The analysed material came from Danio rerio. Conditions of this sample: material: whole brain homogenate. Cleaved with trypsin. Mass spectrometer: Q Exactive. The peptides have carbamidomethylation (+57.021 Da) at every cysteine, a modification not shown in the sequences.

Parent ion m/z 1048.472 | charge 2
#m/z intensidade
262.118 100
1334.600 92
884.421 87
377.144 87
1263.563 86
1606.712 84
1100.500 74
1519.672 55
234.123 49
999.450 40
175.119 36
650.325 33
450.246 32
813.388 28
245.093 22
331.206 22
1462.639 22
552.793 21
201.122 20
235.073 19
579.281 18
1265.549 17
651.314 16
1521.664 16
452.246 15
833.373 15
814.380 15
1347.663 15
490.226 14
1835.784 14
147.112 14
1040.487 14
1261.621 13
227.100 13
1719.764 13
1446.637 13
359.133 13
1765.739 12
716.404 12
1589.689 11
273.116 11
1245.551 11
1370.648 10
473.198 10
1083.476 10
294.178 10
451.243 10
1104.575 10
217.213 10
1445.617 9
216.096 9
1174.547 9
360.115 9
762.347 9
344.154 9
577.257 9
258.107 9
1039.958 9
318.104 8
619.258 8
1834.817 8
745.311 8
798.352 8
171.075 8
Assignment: NFDLSGQAYTDAYAEFQR - 0.99
Modified residues: none | Calculated mass: 2094.9283 Da | Explained intensity: 76% | Protein match: Myomesin 2a (myom2a, E7EYE1) | Protein positions: 1291-1308 | Organism: Danio rerio | Precursor neutral mass: 2094.929 Da | Residues whose order the peaks leave open: N1-F2, F16-Q17
Peak assignments: y1 at 175.119; int LS at 201.122; a2 at 234.123; b2-NH3 at 245.093; b2 at 262.118; int SGQ at 273.116; int SGQA at 344.154; b3-H2O at 359.133; b3-NH3 at 360.115; b3 at 377.144; y3 at 450.246; b4-NH3 at 473.198; b4 at 490.226; b5 at 577.257; y4 at 579.281; y5 at 650.325; b7-NH3 at 745.311; b7 at 762.347; y6 at 813.388; b8 at 833.373; y7 at 884.421; y8 at 999.450; prec-NH3(2+) at 1039.958; y9-NH3 at 1083.476; y9 at 1100.500; y10-H2O at 1245.551; y10 at 1263.563; b12-H2O at 1265.549; y11 at 1334.600; y12-NH3 at 1445.617; y12 at 1462.639; y13 at 1519.672; y14-NH3 at 1589.689; y14 at 1606.712; y16 at 1834.817